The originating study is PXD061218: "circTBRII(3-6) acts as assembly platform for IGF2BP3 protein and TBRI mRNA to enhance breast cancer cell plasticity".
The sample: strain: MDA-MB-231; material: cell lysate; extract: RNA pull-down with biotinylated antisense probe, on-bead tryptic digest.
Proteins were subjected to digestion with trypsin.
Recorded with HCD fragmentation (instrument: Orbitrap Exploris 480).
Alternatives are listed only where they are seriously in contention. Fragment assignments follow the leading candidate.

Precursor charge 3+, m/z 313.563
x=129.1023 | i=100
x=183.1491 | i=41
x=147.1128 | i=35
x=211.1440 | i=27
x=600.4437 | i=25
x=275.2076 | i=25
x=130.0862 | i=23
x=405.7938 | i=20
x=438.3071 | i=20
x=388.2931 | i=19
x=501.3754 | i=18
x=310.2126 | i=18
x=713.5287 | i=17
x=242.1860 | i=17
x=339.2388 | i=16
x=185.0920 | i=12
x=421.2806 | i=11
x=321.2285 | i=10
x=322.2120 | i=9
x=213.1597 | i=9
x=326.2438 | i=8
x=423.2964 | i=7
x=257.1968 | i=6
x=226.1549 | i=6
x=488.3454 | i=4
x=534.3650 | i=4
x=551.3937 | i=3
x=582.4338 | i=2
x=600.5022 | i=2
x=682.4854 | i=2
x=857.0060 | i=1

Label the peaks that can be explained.
| m/z | ion |
|---|---|
| 129.1023 | y1-H2O |
| 130.0862 | y1-NH3 |
| 147.1128 | y1 |
| 211.1440 | b4-NH3++ |
| 213.1597 | internal LV |
| 226.1549 | b2 |
| 242.1860 | internal LK |
| 257.1968 | y2-H2O |
| 275.2076 | y2 |
| 310.2126 | internal PLV |
| 321.2285 | b3-H2O |
| 322.2120 | b3-NH3 |
| 326.2438 | internal LVL |
| 339.2388 | b3 |
| 388.2931 | y3 |
| 405.7938 | y7++ |
| 421.2806 | b4-NH3 |
| 423.2964 | internal PLVL |
| 438.3071 | b4 |
| 501.3754 | y4 |
| 534.3650 | b5-NH3 |
| 551.3937 | b5 |
| 600.4437 | y5 |
| 713.5287 | y6 |

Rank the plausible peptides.
KPLVLLKK [99%]

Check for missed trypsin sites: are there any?
1 altogether: after K7.

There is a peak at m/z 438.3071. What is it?
m/z 438.3071 is labelled b4, which refers to the first 4 residues (KPLV), charge 1+.

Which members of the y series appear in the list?
y1, y2, y3, y4, y5, y6 and y7.

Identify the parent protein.
X-ray repair cross-complementing protein 6 (XRCC6, P12956), residues 351 to 358.